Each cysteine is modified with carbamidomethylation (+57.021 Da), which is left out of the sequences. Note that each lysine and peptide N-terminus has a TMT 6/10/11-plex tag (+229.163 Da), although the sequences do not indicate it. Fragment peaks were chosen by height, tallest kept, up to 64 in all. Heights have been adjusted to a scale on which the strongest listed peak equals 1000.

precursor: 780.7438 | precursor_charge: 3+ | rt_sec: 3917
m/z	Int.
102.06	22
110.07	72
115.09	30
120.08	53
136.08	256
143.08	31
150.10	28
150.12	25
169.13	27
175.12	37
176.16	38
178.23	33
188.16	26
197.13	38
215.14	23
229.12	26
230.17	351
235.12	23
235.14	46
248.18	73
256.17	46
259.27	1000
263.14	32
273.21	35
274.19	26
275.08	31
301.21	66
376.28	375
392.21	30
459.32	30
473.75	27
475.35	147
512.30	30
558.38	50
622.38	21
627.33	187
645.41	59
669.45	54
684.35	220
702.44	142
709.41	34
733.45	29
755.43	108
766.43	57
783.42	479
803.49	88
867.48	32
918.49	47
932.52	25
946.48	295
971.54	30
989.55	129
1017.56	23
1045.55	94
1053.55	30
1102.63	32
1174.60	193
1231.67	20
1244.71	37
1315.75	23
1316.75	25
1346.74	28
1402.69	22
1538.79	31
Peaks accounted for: 376.28 y(1) +K, 475.35 y(2) +V, 622.38 y(3) +M[Oxidation], 709.41 y(4) +S, 766.43 y(5) +G, 867.48 y(6) +T, 1053.55 y(8) +GE, 301.21 b(1) +A, 512.30 b(3) +PN, 627.33 b(4) +N[Deamidated], 684.35 b(5) +G, 783.42 b(6) +V, 946.48 b(7) +Y, 1045.55 b(8) +V, 1174.60 b(9) +E, 558.38 y(3)-CH4SO, 645.41 y(4)-CH4SO, 702.44 y(5)-CH4SO, 803.49 y(6)-CH4SO, 932.52 y(7)-CH4SO, 989.55 y(8)-CH4SO, 1102.63 y(9)-CH4SO, 1231.67 y(10)-CH4SO, 273.21 a(1), 755.43 a(6), 918.49 a(7), 1017.56 a(8), 229.12 int(VE), 235.14 int(VY-CO), 263.14 int(VY), 102.06 E immonium, 136.08 Y immonium, 230.17 cleaved tag
Candidate sequences:
* APNN[Deamidated]GVYVEIGETGSM[Oxidation]VK (confidence 98%)
PTMs: deamidation on N4 and oxidation on M16
Chemical formula: C96[13C]8H168N22[15N]2O34S
Precursor mass error: +0.5 ppm
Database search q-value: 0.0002
Protein's organism: Bacillus subtilis
Observed mass: 2339.210 Da

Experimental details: The sample under study is from Bacillus subtilis PY79. Conditions of this sample: strain: PY79; material: mature spores; extract: high pH reversed-phase peptide fraction; fraction: 3. The peptides result from digestion with trypsin. Mass spectrometer: Orbitrap Fusion.